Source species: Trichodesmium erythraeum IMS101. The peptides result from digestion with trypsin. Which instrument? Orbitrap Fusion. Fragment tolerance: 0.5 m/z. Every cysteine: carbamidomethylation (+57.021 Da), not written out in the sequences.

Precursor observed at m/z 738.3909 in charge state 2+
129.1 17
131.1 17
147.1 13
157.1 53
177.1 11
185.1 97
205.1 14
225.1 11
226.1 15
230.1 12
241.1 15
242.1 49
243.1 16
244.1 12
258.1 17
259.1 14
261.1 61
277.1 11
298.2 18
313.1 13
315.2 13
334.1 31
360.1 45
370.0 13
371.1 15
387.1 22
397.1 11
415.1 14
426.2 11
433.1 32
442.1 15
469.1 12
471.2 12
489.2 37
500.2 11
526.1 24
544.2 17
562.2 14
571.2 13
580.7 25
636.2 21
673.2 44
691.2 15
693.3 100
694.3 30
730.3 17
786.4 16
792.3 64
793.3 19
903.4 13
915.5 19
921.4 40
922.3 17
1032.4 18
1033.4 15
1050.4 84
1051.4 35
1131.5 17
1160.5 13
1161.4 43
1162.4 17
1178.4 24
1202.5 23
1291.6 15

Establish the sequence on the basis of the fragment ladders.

A neutral mass of 1474.767 Da follows from the precursor at m/z 738.3909 with charge 2+.

y ladder from the C-terminus, baseline water + proton = 19.018:
y1 147.1: +128.1 = K/Q
y2 261.1: +114.0 = N
y3 360.1: +99.0 = V
y4 489.2: +129.1 = E
y5 636.2: +147.0 = F
y6 693.3: +57.1 = G
y7 792.3: +99.0 = V
y8 921.4: +129.1 = E
y9 1050.4: +129.0 = E
y10 1178.4: +128.0 = K/Q
y11 1291.6: +113.2 = L/I
Remaining mass between the last y ion and MH+: 184.2 = perhaps A + L/I, or P + S (order unknown)

b ions in order from the N-terminus, measured from a proton (1.007):
b2 185.1: +184.1 = perhaps A + L/I, or P + S (order unknown)
b3 298.2: +113.1 = L/I
b4 426.2: +128.0 = K/Q

So far the sequence reads [184.1 Da]L(K/Q)EEVGFEVN(K/Q), with masses in place of the unread parts. L = Leu or Ile.

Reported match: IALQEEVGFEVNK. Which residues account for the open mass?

Gap 184.1 -> IA (184.121)
Peptide mass: 1474.767 Da (calculated).

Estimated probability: 99%
Assignments: y(1)-H2O = 129.1, y(1) = 147.1, a(2) = 157.1, b(2) = 185.1, y(2) = 261.1, b(3) = 298.2, y(3) = 360.1, b(4) = 426.2, y(4)-H2O = 471.2, y(4) = 489.2, y(5) = 636.2, y(6) = 693.3, y(6) M+1 = 694.3, y(7) = 792.3, y(7) M+1 = 793.3, y(8)-H2O = 903.4, y(8) = 921.4, y(8) M+1 = 922.3, y(9)-H2O = 1032.4, y(9) = 1050.4, y(9) M+1 = 1051.4, y(10)-H2O = 1160.5, y(10)-NH3 = 1161.4, y(10)-NH3 M+1 = 1162.4, y(10) = 1178.4, y(11) = 1291.6